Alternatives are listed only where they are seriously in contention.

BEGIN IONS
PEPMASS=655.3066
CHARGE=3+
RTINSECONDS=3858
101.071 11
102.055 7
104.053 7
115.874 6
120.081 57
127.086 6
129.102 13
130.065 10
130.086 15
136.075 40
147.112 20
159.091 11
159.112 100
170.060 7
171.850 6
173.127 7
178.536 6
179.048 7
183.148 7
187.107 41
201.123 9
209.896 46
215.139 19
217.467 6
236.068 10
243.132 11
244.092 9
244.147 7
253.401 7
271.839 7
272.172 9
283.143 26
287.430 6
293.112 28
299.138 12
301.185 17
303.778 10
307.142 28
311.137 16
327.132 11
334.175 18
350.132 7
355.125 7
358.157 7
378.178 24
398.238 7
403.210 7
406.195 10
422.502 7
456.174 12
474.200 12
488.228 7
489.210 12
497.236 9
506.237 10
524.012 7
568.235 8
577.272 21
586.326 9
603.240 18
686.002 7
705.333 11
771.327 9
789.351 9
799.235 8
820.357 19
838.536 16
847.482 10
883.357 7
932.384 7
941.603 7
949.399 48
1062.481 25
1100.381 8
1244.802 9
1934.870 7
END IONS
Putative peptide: SVFYYEILEDQAQAC(+57.02)K
Conf.: 99%
Theoretical neutral mass: 1962.9033 Da | Precursor mass error: -2.7 ppm | Intensity explained: 67% | Cleavages seen: 12 of 15 | Source protein: 14-3-3-like protein 2 (LOC116286467, A0A6P8H7Y1) | Protein positions: 178-193 | Measured neutral mass: 1962.898 Da | Cleavage: one end was not made by the enzyme
Matched peaks: 101.071 imm. Q; 102.055 imm. E; 120.081 imm. F; 129.102 y1-H2O; 130.086 y1-NH3; 136.075 imm. Y; 147.112 y1; 159.112 a2; 187.107 b2; 215.139 int. EI-CO; 243.132 int. EI; 244.092 int. DQ; 283.143 int. FY-CO; 293.112 int. YE; 299.138 int. YY-CO; 307.142 y2; 311.137 int. FY; 327.132 int. YY; 334.175 b3; 358.157 int. LED; 378.178 y3; 406.195 int. YEI; 456.174 int. YYE; 474.200 int. FYY; 488.228 y4-H2O; 489.210 y4-NH3; 497.236 b4; 506.237 y4; 577.272 y5; 603.240 int. FYYE; 705.333 y6; 771.327 b6-H2O; 820.357 y7; 949.399 y8; 1062.481 y9

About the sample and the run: The sample is from Actinia fragacea. Experimental condition: extract: SDT buffer protein extract, trypsin digest. The proteins underwent trypsin digestion. MS2 spectra: HCD, acquired on Q Exactive HF.